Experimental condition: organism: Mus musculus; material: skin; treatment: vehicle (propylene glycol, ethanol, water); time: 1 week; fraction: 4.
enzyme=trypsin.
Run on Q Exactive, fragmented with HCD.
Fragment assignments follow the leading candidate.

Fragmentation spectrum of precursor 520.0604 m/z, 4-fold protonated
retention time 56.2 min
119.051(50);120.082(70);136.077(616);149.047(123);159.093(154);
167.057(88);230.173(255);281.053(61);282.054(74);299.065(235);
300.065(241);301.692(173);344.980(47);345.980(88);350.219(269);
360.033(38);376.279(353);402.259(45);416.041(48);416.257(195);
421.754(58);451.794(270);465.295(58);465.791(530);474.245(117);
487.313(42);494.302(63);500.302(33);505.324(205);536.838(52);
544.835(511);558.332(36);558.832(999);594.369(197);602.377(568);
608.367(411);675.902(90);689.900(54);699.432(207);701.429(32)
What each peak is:
y1 +K(+229.16): 376.279
y2 +E: 505.324
y3 +P: 602.377
y3++: 301.692
y4 +P: 699.432
y4++: 350.219
b2 +(+229.16)-ED: 474.245
b3++ +K(+229.16): 416.257
b4++ +V: 465.791
b5++ +W: 558.832
b6++ +V: 608.367
b7++ +Y: 689.900
y2-H2O: 487.313
Imm-Y: 136.077
Imm-W: 159.093
cleaved tag: 230.173
Call: (+229.16)-EDK(+229.16)VWVYPPEK(+229.16)
Assignment confidence: 99%
Formula: C90[13C]12H156N17[15N]3O25
Calculated mass: 2076.1864 Da
Share of listed intensity explained: 66%
Backbone bonds with an ion: 9 of 10
Measured neutral mass: 2076.212 Da
Order taken from the database: E1-D2